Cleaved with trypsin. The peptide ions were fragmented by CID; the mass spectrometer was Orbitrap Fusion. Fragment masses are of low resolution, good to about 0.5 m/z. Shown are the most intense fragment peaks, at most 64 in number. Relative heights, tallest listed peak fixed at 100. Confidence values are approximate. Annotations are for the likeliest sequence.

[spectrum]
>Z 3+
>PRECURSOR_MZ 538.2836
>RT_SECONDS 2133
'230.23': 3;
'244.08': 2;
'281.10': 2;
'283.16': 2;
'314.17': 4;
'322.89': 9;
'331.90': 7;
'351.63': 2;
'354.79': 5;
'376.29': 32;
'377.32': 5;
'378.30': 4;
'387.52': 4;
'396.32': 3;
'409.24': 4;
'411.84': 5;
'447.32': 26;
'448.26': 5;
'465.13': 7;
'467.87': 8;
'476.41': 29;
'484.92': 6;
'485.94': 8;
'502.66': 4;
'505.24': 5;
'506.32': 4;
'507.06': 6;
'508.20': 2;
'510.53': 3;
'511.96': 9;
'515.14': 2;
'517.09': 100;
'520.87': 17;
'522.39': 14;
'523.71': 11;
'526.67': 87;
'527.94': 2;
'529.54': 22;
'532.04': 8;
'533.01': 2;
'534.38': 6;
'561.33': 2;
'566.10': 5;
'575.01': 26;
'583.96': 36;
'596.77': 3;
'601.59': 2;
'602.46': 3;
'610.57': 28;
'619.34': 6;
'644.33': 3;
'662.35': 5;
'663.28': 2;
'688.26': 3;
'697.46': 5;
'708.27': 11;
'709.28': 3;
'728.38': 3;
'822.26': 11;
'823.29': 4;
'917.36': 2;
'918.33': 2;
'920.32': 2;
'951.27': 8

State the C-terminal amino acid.
K, lysine.

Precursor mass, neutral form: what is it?
1611.829 Da, i.e. (m/z − 1.00728) × 3.

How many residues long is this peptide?
Peptide length = 9 residues.

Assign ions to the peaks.
m/z 376.29: y(1) +K(tmt)
m/z 447.32: y(2) +A
m/z 534.38: y(3) +S
m/z 662.35: y(4) +Q
m/z 331.90: y(4)^2
m/z 396.32: y(5)^2 +E
m/z 522.39: b(2) +(tmt)-EY
m/z 708.27: b(3) +W
m/z 822.26: b(4) +N
m/z 476.41: b(5)^2 +E
m/z 583.96: b(7)^2 +QS
m/z 322.89: y(4)-H2O^2
m/z 575.01: b(7)-H2O^2
m/z 610.57: b(8)-H2O^2
m/z 377.32: y(1) iso1
m/z 448.26: y(2) iso1
m/z 663.28: y(4) iso1
m/z 709.28: b(3) iso1
m/z 823.29: b(4) iso1

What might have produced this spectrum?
{"(tmt)-EYWNEQSAK(tmt)": "99%"}

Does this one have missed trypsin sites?
Zero missed sites.